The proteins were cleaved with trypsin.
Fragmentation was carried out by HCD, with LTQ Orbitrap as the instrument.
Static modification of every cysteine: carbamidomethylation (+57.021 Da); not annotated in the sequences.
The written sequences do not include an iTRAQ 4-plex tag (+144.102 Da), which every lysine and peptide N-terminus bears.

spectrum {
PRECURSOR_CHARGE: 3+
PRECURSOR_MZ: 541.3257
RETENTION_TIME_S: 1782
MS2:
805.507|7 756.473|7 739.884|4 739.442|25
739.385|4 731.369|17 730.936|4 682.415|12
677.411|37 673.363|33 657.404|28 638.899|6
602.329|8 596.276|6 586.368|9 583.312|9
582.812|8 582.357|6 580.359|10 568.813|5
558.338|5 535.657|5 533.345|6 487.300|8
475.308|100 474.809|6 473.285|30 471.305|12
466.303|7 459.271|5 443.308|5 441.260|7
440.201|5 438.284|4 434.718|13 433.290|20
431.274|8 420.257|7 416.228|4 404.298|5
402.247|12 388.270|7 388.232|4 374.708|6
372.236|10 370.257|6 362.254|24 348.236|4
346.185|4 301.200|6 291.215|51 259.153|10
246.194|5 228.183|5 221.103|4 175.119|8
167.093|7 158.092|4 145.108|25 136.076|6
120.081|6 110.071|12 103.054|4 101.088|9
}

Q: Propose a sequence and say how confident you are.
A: NSLVDKPFAAK (confidence 0.99)

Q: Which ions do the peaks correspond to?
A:
120.081	imm(F)
145.108	intact tag
259.153	b1
291.215	y1
346.185	b2
362.254	y2
370.257	int(KP)
388.232	int(DK)
431.274	a3
433.290	y3
441.260	b3-H2O
459.271	b3
473.285	b6++
475.308	y6++
487.300	int(VDK)
535.657	precursor-NH3+++
558.338	b4
580.359	y4
582.357	y8++
638.899	y9++
673.363	b5
677.411	y5
682.415	y10++

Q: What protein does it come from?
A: Four and a half LIM domains protein 2 (FHL2, Q14192), residues 73 to 83.

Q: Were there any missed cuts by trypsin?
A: No.